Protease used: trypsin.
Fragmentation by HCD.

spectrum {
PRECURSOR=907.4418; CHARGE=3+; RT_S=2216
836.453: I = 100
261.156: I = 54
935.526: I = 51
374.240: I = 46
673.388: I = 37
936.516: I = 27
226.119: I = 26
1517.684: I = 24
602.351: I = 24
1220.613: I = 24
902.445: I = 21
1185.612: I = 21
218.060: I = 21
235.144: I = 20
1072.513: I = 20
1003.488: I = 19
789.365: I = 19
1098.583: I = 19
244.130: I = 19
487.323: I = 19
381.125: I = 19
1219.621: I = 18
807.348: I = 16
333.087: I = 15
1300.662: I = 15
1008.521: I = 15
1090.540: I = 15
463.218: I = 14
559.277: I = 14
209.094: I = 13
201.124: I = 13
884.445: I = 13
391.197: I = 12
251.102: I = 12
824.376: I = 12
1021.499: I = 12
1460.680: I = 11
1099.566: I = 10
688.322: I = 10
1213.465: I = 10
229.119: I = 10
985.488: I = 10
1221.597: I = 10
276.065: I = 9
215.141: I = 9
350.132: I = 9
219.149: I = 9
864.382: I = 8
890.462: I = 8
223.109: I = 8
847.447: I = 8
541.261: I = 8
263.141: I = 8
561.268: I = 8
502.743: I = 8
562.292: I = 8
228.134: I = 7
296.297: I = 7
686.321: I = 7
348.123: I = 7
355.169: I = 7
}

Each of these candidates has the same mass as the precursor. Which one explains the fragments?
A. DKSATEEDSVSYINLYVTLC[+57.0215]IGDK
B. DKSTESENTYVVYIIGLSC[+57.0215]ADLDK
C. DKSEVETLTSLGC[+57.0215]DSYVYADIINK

Answer: C (DKSEVETLTSLGC[+57.0215]DSYVYADIINK). A count of matched b and y ions gives 1 for A, 1 for B and 19 for C.

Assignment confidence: high
Interpreted peaks: 261.156 is y2, 374.240 is y3, 487.323 is y4, 602.351 is y5, 673.388 is y6, 836.453 is y7, 935.526 is y8, 1098.583 is y9, 1185.612 is y10, 1300.662 is y11, 1460.680 is y12, 1517.684 is y13, 244.130 is b2, 559.277 is b5, 688.322 is b6, 789.365 is b7, 902.445 is b8, 1003.488 is b9, 1090.540 is b10, 226.119 is b2-H2O, 541.261 is b5-H2O, 884.445 is b8-H2O, 985.488 is b9-H2O, 1072.513 is b10-H2O, 1221.597 is b22-H2O++, 201.124 is int SL, 215.141 is int TL, 218.060 is int GC[+57.0215], 223.109 is int SY-CO, 228.134 is int IN, 229.119 is int EV, 235.144 is int YV-CO, 251.102 is int SY, 263.141 is int YV, 276.065 is int C[+57.0215]D, 333.087 is int GC[+57.0215]D, 350.132 is int YAD, 463.218 is int YADI